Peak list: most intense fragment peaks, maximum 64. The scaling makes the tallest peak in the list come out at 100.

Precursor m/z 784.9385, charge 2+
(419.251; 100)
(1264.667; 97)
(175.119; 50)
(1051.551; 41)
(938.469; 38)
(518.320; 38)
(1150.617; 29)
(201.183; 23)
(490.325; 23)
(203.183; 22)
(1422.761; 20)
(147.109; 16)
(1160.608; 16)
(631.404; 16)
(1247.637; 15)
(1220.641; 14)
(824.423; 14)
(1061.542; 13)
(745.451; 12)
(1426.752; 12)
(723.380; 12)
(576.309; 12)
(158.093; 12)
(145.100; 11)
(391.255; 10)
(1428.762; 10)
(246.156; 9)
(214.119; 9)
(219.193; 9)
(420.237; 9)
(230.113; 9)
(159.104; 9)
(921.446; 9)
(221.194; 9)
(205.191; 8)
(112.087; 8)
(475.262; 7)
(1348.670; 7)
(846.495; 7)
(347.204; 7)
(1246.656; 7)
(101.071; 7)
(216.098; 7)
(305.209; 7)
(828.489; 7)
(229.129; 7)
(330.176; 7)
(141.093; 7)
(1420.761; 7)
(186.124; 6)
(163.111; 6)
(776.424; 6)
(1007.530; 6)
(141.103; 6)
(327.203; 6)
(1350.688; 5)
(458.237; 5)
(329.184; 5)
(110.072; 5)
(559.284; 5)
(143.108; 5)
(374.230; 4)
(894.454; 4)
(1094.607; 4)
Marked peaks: y1 +R = 175.119, y2 +A = 246.156, y3 +T = 347.204, y4 +Q = 475.262, y5 +T = 576.309, y6 +F = 723.380, y7 +T = 824.423, y8 +N = 938.469, y9 +I = 1051.551, y10 +V = 1150.617, b1 +(itraq8)-N = 419.251, b2 +V = 518.320, b3 +I = 631.404, b4 +N = 745.451, b5 +T = 846.495, b7 +FT = 1094.607, y1-NH3 = 158.093, y2-NH3 = 229.129, y3-NH3 = 330.176, y4-NH3 = 458.237, y5-NH3 = 559.284, y8-NH3 = 921.446, b5-H2O = 828.489, a1 = 391.255, a2 = 490.325, precursor-NH3^2+ = 776.424, int NT = 216.098, int TQ = 230.113, int VIN = 327.203, immonium Q = 101.071, immonium R-NH3 = 112.087
Sequence: (itraq8)-NVINTFTQTAR
Posterior probability: 0.99
Competing matches: n/a
Modifications: an iTRAQ 8-plex tag on the N-terminus | Chemical formula: C61[13C]7H113N20[15N]O21 | Monoisotopic mass: 1567.8625 Da | Mass error: -0.0 ppm | Cleavages seen: 10 of 10 | Precursor neutral mass: 1567.862 Da | Order not shown by the fragments: none

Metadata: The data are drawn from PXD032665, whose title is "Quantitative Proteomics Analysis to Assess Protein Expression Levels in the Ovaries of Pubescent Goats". This one is from Capra hircus. The sample: strain: Anhui white goat; material: ovary; itraq mix: prepubertal and pubertal ovaries. Peptides were generated by digestion with trypsin. These spectra were measured on Q Exactive HF.